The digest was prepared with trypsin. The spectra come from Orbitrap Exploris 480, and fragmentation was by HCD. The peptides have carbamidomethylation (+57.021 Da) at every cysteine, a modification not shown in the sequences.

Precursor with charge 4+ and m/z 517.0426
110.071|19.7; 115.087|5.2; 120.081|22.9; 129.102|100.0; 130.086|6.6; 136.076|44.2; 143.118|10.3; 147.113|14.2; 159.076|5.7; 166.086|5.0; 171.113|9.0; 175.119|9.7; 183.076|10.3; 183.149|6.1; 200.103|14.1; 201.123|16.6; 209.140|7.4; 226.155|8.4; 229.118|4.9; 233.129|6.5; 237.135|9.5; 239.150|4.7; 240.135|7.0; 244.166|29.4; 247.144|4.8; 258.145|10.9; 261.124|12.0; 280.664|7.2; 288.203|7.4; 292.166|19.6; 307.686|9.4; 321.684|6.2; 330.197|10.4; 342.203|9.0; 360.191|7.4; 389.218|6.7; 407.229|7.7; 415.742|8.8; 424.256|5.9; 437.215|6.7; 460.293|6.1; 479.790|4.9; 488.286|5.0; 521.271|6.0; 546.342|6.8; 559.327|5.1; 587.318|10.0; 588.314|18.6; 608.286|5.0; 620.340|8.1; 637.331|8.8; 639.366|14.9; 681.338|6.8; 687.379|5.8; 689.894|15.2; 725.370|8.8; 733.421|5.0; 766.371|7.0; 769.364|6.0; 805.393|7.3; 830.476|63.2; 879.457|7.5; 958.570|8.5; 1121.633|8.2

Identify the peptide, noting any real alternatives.
AQKPYVTGVYKPLVNYPK - confident

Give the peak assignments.
129.102 = y1-H2O, 130.086 = y1-NH3, 136.076 = imm Y, 147.113 = y1, 183.076 = b2-NH3, 200.103 = b2, 226.155 = y2-H2O, 240.135 = internal VTG-H2O, 244.166 = y2, 258.145 = internal VTG, 360.191 = internal PYV, 389.218 = y3-H2O, 407.229 = y3, 415.742 = y7++, 424.256 = internal PLVN, 479.790 = y8++, 488.286 = internal KPYV, 521.271 = y4, 587.318 = internal PLVNY, 588.314 = b5, 620.340 = y5, 639.366 = y11++, 687.379 = b6, 689.894 = y12++, 733.421 = y6, 830.476 = y7, 958.570 = y8, 1121.633 = y9

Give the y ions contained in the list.
y1, y2, y3, y4, y5, y6, y7, y8, y9, y11 and y12.

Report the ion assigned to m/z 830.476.
At m/z 830.476: y7, corresponding to the last 7 residues (PLVNYPK), charge 1+.